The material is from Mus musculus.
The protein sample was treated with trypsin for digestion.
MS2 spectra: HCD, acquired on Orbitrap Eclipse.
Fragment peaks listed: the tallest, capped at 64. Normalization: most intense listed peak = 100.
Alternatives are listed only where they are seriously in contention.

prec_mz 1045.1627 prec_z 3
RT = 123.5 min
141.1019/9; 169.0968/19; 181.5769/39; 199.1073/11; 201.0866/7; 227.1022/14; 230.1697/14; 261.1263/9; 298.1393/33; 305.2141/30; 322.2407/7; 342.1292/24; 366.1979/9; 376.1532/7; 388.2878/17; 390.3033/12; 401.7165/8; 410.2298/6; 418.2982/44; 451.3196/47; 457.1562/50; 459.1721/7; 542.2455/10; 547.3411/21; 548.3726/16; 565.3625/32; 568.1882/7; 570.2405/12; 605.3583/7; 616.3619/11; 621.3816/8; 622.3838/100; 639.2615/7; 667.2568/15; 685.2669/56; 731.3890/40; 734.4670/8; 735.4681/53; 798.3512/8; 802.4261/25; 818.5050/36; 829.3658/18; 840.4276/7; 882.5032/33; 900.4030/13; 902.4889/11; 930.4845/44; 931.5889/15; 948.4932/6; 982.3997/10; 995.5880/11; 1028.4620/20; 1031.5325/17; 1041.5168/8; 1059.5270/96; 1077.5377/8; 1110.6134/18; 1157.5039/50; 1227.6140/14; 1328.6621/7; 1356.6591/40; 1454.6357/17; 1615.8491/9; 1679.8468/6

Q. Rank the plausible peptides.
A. (tmtpro)-IES(ph)DAQEPAEPEDDLDIM(ox)LGNK(tmtpro)
Probability: 99%

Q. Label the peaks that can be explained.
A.
141.1019: internal-PA-28
169.0968: internal-PA
199.1073: internal-EP-28
201.0866: internal-AE
227.1022: internal-EP
261.1263: internal-IM(ox)
298.1393: internal-EPA
305.2141: tag ion
342.1292: internal-PED
376.1532: internal-DIM(ox)
390.3033: a1
418.2982: b1
451.3196: y1
457.1562: internal-PEDD
459.1721: internal-DDLD
547.3411: b2
565.3625: y2
570.2405: internal-PEDDL
605.3583: y3-17
616.3619: b3-98
622.3838: y3
639.2615: internal-PAEPED
685.2669: internal-PEDDLD
731.3890: b4-98
735.4681: y4
802.4261: b5-98
818.5050: y5-64
829.3658: b4
840.4276: y12^2+
882.5032: y5
900.4030: b5
930.4845: b6-98
931.5889: y6-64
995.5880: y6
1028.4620: b6
1059.5270: b7-98
1110.6134: y7
1157.5039: b7
1227.6140: b9-98
1356.6591: b10-98
1454.6357: b10
1615.8491: y12-64
1679.8468: y12

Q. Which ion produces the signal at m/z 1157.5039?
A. Ion: b7. m/z: 1157.5039. Corresponds to the first 7 residues (IESDAQE), charge 1+.